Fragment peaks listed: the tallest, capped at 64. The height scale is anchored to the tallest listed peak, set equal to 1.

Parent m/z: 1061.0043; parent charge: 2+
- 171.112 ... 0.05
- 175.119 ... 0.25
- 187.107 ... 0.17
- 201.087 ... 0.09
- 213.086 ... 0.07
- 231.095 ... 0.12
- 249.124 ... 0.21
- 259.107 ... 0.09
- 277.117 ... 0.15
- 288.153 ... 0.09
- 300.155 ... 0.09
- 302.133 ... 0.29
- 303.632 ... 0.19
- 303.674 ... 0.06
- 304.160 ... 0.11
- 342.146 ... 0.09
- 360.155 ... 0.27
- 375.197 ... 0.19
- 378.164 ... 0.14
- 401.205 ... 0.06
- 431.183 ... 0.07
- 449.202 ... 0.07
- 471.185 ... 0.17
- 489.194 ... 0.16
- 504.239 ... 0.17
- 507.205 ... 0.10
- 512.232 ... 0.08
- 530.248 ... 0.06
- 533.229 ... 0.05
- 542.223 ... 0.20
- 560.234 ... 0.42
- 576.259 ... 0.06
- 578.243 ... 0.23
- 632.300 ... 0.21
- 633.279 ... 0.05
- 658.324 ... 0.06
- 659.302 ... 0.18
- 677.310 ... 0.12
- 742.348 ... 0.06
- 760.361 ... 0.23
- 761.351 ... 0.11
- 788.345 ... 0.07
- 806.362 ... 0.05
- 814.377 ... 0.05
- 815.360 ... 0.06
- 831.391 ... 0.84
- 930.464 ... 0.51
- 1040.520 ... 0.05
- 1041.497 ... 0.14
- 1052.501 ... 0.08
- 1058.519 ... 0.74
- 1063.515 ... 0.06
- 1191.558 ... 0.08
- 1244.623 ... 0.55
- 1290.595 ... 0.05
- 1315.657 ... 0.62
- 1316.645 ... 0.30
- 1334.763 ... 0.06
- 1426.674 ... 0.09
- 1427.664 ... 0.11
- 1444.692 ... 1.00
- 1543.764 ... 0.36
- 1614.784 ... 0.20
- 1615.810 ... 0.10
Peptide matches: {"EFTEAVEAK(cm)QVAQQEAER": 0.75, "another sequence or form": 0.25}
Neutral mass: 2119.994 Da
Peak labels: int AV = 171.11 | y1+ = 175.12 | int EA = 201.09 | int TE-H2O = 213.09 | int TE = 231.10 | a2+ = 249.12 | b2-H2O+ = 259.11 | b2+ = 277.12 | int EAV = 300.16 | int TEA = 302.13 | y2+ = 304.16 | b3-H2O+ = 360.16 | y3+ = 375.20 | b3+ = 378.16 | int FTEA = 449.20 | b4-H2O+ = 489.19 | y4+ = 504.24 | b4+ = 507.21 | b5-H2O+ = 560.23 | b5+ = 578.24 | y5+ = 632.30 | y11++ = 658.32 | b6-H2O+ = 659.30 | b6+ = 677.31 | y6-H2O+ = 742.35 | y6+ = 760.36 | b7-H2O+ = 788.35 | b7+ = 806.36 | y7-NH3+ = 814.38 | y7+ = 831.39 | y8+ = 930.46 | y9-H2O+ = 1040.52 | y9-NH3+ = 1041.50 | parent-NH3++ = 1052.50 | y9+ = 1058.52 | b10+ = 1191.56 | y10+ = 1244.62 | y11+ = 1315.66 | y12-H2O+ = 1426.67 | y12-NH3+ = 1427.66 | y12+ = 1444.69 | y13+ = 1543.76 | y14+ = 1614.78

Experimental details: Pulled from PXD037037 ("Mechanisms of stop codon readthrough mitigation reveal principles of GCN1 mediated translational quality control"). The study's record names Caenorhabditis elegans and Homo sapiens. Protease for the digest: trypsin. Fragmentation was carried out by HCD, with Q Exactive HF as the instrument.